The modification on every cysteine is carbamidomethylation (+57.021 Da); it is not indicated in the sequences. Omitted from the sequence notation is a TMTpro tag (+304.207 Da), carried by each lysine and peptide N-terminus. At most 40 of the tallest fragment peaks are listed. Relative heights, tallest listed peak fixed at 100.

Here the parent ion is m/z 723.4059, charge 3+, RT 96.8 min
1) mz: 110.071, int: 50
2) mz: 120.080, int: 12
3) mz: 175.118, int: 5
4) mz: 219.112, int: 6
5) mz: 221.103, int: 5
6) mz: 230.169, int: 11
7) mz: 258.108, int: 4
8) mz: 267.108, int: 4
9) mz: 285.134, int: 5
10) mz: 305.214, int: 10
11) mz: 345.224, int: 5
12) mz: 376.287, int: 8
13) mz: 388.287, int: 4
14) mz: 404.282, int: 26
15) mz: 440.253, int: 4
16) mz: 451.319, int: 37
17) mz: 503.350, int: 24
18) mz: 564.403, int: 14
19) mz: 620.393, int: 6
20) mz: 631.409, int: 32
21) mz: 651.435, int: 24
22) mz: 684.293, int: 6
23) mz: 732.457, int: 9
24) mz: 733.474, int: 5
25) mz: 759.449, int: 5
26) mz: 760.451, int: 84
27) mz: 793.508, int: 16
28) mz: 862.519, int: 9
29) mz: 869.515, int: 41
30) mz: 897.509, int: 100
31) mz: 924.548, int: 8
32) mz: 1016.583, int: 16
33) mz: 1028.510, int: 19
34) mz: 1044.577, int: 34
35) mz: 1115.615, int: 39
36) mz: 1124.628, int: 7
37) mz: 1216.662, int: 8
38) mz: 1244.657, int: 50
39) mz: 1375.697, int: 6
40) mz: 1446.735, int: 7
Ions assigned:
451.319  y_1
564.403  y_2
651.435  y_3
793.508  y_5
924.548  y_6
1124.628  y_8
404.282  b_1
503.350  b_2
631.409  b_3
760.451  b_4
897.509  b_5
1044.577  b_6
1115.615  b_7
1244.657  b_8
1375.697  b_9
1446.735  b_10
440.253  b_5-H2O^2
376.287  a_1
732.457  a_4
869.515  a_5
1016.583  a_6
1216.662  a_8
219.112  internal FA
258.108  internal QE
267.108  internal EH
285.134  internal HF
110.071  imm. H
120.080  imm. F
305.214  tag ion
Best hit: VVQEHFAEMAASLK - 99%
Formula: C85[13C]14H160N20[15N]4O27S; Monoisotopic mass: 2167.1957 Da; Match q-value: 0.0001; Protein: Collagen alpha-1(IX) chain (Col9a1, Q8BSQ4); Taxon: Mus musculus; Order taken from the database: none

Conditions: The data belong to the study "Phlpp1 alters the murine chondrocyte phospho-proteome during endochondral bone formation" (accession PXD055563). The sample was obtained from Mus musculus. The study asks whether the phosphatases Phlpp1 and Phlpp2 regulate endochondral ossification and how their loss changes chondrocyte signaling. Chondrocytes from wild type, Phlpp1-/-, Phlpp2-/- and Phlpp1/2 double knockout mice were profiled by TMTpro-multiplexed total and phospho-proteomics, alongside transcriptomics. Experimental condition: material: chondrocytes; extract: total protein (unenriched); fraction: 10. The proteins had been digested by trypsin. The data come from Orbitrap Fusion Lumos.